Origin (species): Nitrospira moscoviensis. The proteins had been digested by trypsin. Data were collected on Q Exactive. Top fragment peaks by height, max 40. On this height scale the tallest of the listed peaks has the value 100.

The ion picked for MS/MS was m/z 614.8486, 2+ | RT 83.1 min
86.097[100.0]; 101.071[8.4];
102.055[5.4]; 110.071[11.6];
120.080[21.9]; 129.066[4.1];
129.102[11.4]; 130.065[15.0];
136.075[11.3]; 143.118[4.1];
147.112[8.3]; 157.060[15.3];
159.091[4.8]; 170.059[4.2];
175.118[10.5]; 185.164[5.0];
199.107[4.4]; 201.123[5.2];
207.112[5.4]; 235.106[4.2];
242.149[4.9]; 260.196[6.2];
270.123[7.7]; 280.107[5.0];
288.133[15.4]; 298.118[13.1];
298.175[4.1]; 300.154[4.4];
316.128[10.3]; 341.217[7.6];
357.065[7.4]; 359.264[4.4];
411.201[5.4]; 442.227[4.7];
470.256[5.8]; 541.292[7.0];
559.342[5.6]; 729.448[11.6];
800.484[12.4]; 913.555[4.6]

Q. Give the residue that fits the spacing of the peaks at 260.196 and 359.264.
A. Gap: 99.068 | Match: valine (V) | Residue mass: 99.068

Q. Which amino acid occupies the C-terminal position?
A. Residue: lysine (K).

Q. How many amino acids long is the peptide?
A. Length: 11 residues.

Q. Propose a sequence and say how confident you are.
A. EWIAGLAEVIK [99%]

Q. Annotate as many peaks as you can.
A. {"Imm-L/I": 86.097, "AG-CO internal": 101.071, "a1": 102.055, "AG internal": 129.066, "y1-H2O": 129.102, "y1": 147.112, "Imm-W": 159.091, "IAG internal": 242.149, "y2": 260.196, "a2": 288.133, "b2-H2O": 298.118, "AEV internal": 300.154, "b2": 316.128, "y3": 359.264, "b3-H2O": 411.201, "y5": 559.342, "y7": 729.448, "y8": 800.484}

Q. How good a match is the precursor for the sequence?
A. Since the calculated m/z is 614.8504, the error works out to -3.0 ppm.

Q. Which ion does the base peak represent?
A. The ion Imm-L/I accounts for m/z 86.097: the immonium ion of leucine or isoleucine.

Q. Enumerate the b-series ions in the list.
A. b2.